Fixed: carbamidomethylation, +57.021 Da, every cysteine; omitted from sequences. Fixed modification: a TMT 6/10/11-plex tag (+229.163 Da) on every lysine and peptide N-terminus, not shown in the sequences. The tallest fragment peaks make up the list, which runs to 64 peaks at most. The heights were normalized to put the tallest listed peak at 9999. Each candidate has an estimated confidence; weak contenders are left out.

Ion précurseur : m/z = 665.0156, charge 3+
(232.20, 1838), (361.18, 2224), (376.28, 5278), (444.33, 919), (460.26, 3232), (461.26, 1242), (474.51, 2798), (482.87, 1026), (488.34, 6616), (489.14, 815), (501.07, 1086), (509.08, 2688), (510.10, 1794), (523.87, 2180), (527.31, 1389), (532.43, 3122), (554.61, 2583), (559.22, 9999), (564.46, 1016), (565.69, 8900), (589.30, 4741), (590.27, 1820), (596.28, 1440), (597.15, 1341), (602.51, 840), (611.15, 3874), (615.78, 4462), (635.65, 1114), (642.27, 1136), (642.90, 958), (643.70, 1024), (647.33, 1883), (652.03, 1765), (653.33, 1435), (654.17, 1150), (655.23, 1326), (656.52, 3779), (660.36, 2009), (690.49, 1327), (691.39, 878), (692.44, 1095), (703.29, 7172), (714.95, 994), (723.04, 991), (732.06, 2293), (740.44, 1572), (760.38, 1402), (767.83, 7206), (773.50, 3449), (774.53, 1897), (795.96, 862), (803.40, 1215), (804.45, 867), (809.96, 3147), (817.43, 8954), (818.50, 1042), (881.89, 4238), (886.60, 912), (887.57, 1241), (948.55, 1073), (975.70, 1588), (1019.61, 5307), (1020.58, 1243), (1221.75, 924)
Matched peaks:
y2: 232.20
y3: 361.18
y4: 460.26
y4 13C: 461.26
y9 2+: 523.87
b3: 527.31
b7 2+: 554.61
y5: 589.30
y5 13C: 590.27
b8 2+: 611.15
y6: 660.36
b4: 690.49
b10 2+: 703.29
b11 2+: 767.83
y7: 773.50
y7 13C: 774.53
b13 2+: 881.89
y8: 886.60
Rank 1: SPLYQECILAEVEGR (0.90)
Mods: only the fixed ones; Theoretical neutral mass: 1992.0189 Da; Mass error: +3.0 ppm; Explained intensity: 33%; Cleavages seen: 10 of 14; Protein match: Regulator of G-protein signaling 12 (RGS12, O14924); Order not shown by the fragments: S1-L3, Q5-E6, G14-R15

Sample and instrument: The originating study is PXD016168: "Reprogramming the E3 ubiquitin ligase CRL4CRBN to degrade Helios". The sample analysed here came from Homo sapiens. Experimental condition: run type: fraction series; strain: Jurkat; material: cells; health: T-cell acute lymphoblastic leukemia cell line; time: 4 hours; tmt channels: vehicle (DMSO) x3, ALV1 1 µM, ALV2 1 µM; fraction: 11. Digestion of the proteins employed trypsin. The instrument was Orbitrap Fusion Lumos, and the fragmentation method was CID. The fragment scans are low resolution (about ±0.5 m/z).